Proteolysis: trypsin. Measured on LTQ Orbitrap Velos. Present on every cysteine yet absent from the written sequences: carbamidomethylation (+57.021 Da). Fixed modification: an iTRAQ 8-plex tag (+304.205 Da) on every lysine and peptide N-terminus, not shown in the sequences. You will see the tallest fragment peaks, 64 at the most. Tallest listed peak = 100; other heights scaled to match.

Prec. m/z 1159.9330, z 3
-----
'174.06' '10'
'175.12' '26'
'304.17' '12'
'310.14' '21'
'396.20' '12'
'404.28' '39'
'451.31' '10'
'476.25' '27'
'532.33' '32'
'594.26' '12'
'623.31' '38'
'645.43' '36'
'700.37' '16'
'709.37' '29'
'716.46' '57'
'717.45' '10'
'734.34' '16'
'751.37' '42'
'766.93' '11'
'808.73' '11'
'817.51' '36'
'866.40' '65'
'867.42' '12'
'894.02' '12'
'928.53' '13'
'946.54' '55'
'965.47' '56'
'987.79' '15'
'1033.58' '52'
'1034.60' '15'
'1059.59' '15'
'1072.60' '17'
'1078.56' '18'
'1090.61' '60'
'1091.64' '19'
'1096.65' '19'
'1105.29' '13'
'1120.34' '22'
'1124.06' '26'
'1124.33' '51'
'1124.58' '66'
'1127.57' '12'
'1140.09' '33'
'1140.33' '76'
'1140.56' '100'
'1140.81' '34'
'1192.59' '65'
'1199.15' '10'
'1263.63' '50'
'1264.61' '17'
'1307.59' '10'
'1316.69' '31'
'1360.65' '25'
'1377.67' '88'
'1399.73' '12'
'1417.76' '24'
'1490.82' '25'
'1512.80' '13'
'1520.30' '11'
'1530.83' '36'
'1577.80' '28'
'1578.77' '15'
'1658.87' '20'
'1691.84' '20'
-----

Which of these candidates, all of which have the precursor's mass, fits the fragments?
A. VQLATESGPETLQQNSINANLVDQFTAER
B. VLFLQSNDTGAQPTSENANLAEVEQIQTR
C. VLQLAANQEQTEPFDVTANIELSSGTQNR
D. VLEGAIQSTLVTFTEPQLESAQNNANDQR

Option: A; peptide: VQLATESGPETLQQNSINANLVDQFTAER. The matched b and y ions number 25 for A, 2 for B, 4 for C and 2 for D.

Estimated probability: 0.99
Peak identities:
175.12 y1
304.17 y2
476.25 y4
623.31 y5
751.37 y6
866.40 y7
965.47 y8
1078.56 y9
1192.59 y10
1263.63 y11
1377.67 y12
1577.80 y14
1691.84 y15
404.28 b1
532.33 b2
645.43 b3
716.46 b4
817.51 b5
946.54 b6
1033.58 b7
1090.61 b8
1316.69 b10
1417.76 b11
1530.83 b12
1658.87 b13
734.34 y6-NH3
1360.65 y12-NH3
928.53 b6-H2O
1072.60 b8-H2O
1399.73 b11-H2O
1512.80 b12-H2O